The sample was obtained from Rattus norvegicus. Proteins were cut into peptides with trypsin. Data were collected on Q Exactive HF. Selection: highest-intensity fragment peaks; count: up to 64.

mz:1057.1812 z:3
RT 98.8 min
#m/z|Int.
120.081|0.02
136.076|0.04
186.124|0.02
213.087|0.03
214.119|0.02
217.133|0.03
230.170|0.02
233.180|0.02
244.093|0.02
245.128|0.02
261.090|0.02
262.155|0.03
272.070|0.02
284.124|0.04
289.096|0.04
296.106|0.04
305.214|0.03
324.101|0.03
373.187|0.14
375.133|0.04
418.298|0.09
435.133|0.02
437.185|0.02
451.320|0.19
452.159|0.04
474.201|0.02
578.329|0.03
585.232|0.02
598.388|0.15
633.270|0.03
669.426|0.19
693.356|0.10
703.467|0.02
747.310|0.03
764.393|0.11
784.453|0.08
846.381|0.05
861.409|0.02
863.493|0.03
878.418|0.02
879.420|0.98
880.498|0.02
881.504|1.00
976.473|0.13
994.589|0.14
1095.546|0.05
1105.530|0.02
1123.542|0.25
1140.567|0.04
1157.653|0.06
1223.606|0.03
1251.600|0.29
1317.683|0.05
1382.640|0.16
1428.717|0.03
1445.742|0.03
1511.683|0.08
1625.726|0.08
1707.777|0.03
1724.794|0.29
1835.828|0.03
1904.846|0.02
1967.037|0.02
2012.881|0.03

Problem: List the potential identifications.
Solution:
- [+304.2071]-IC[+57.0215]DADPFQMENVQC[+57.0215]YLPDAFK[+304.2071] (99%)

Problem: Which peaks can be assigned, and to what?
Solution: 881.504 [y5], 879.420 [b5], 1724.794 [b12], 1251.600 [b8], 1123.542 [b7], 669.426 [y3], 451.320 [y1], 1382.640 [b9], 598.388 [y2], 994.589 [y6], 373.187 [int(PFQ)], 976.473 [b6], 764.393 [b4], 693.356 [b3], 418.298 [b1], 1511.683 [b10], 1625.726 [b11], 784.453 [y4], 1157.653 [y7], 1317.683 [y8], 1095.546 [a7], 289.096 [int(QC[+57.0215])], 136.076 [imm(Y)], 452.159 [int(QC[+57.0215]Y)], 375.133 [int(MEN)], 296.106 [int(C[+57.0215]Y-CO)], 284.124 [int(ADP)], 213.087 [int(DP)], 1223.606 [a8], 324.101 [int(C[+57.0215]Y)], 1445.742 [y9], 633.270 [int(PFQME)], 747.310 [int(PFQMEN)], 217.133 [int(PF-CO)], 2012.881 [b14], 305.214 [tag ion], 1428.717 [y9-NH3], 863.493 [y5-H2O], 1707.777 [b12-NH3], 578.329 [b2], 1835.828 [b13-NH3], 474.201 [int(MENV)], 1105.530 [b7-H2O], 261.090 [int(ME)], 861.409 [b5-H2O], 245.128 [int(PF)], 437.185 [int(C[+57.0215]YL)], 120.081 [imm(F)], 186.124 [int(NV-CO)], 244.093 [int(EN)], 214.119 [int(NV)]